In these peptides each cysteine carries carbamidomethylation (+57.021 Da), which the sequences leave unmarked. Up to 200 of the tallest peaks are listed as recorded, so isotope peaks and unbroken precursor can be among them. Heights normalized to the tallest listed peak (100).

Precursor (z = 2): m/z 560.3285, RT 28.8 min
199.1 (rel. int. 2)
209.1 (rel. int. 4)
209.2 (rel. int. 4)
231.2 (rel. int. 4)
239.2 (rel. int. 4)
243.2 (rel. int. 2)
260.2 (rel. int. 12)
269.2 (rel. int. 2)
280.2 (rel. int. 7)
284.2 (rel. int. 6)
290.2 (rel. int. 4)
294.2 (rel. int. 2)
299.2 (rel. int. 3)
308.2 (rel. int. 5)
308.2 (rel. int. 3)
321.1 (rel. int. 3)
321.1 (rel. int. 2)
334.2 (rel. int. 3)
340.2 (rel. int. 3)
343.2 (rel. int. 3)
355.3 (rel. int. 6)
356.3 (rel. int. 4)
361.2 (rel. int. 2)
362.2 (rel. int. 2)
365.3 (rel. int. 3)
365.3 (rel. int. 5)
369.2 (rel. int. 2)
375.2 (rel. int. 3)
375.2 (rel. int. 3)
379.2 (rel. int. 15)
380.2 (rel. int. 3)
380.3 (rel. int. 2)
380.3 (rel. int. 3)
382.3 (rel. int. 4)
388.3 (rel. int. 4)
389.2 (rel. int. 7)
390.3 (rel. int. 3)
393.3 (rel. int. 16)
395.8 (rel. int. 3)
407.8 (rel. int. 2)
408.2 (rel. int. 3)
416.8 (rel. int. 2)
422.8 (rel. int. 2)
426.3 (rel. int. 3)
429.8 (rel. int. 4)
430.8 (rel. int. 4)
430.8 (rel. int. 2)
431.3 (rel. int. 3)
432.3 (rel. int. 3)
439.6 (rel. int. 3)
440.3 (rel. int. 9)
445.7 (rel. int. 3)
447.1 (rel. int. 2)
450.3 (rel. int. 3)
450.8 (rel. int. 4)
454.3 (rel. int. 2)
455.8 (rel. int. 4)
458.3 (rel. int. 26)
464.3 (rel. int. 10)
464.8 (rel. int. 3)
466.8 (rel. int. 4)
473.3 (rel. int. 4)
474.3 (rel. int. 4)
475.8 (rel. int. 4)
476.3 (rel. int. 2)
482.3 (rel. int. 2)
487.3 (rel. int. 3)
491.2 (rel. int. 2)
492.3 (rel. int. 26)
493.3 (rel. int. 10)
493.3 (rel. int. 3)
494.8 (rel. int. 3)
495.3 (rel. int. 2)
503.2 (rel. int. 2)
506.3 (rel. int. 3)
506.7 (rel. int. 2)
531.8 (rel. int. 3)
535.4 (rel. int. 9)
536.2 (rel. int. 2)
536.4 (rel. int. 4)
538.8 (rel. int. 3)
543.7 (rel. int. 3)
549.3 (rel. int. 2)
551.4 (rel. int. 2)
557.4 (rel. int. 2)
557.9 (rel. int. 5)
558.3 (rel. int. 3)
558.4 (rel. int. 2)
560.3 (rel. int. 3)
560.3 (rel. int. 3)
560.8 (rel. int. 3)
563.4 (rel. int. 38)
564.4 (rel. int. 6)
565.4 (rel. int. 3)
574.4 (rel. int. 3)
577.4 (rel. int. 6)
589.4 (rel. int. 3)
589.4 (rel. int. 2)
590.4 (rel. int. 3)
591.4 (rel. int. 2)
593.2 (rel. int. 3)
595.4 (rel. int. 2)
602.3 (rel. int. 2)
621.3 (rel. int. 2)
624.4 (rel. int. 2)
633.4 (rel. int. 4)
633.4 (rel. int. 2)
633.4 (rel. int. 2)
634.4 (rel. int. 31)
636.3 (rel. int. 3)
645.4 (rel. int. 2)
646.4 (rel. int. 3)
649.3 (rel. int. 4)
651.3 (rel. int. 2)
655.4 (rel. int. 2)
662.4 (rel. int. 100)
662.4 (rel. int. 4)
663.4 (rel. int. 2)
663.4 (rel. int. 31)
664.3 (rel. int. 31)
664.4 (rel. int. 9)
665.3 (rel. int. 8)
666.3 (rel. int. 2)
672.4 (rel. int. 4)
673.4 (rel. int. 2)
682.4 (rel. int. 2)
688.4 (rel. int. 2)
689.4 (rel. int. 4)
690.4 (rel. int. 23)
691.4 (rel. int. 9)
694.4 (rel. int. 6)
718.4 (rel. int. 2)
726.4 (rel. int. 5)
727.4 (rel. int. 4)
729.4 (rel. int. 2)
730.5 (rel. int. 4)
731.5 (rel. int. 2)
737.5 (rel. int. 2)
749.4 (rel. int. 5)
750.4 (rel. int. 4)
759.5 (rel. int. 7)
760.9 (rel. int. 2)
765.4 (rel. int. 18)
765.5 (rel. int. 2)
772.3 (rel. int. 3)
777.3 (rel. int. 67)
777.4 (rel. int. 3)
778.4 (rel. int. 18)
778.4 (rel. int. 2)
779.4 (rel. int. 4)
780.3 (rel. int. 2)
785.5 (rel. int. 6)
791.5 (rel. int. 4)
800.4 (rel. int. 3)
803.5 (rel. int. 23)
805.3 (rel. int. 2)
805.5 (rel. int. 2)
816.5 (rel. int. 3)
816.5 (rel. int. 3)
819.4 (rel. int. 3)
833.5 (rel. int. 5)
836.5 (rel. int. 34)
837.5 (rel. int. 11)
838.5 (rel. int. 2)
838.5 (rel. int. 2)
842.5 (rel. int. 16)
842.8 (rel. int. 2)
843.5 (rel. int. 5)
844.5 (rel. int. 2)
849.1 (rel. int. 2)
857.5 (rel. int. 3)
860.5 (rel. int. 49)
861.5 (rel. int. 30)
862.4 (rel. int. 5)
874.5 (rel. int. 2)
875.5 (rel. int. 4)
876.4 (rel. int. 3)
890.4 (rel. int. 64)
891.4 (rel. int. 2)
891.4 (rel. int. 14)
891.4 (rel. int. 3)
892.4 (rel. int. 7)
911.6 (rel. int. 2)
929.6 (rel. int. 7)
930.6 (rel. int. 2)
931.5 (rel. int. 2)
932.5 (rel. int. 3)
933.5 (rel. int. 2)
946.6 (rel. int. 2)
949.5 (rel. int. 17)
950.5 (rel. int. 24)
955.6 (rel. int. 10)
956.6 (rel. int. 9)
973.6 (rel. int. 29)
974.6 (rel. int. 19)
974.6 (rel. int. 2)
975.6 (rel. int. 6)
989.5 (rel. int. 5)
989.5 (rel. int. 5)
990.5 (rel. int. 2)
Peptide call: GILAAHVPTLQ [99%]
Calculated mass: 1118.6448 Da
Error: -2.1 ppm
Cleavages seen: 9 of 10
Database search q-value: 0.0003
Measured neutral mass: 1118.642 Da
Specificity: one end was not made by the enzyme
Order taken from the database: G1-I2
Interpreted peaks: 260.2 [y2], 361.2 [y3], 458.3 [y4], 557.4 [y5], 694.4 [y6], 765.4 [y7], 836.5 [y8], 949.5 [y9], 284.2 [b3], 355.3 [b4], 426.3 [b5], 563.4 [b6], 662.4 [b7], 759.5 [b8], 860.5 [b9], 973.6 [b10], 440.3 [y4-H2O], 408.2 [b5-H2O], 842.5 [b9-H2O], 955.6 [b10-H2O], 535.4 [a6], 564.4 [b6 isotope], 837.5 [y8 isotope], 861.5 [b9 isotope], 974.6 [b10 isotope]

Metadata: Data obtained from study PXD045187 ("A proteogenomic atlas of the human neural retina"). Source organism: Homo sapiens. Sample conditions: material: neural retina; clinical group: healthy (no visual impairment). Enzymatic digestion was performed using chymotrypsin. Which instrument? timsTOF Pro 2. Fragment tolerance: 0.5 m/z.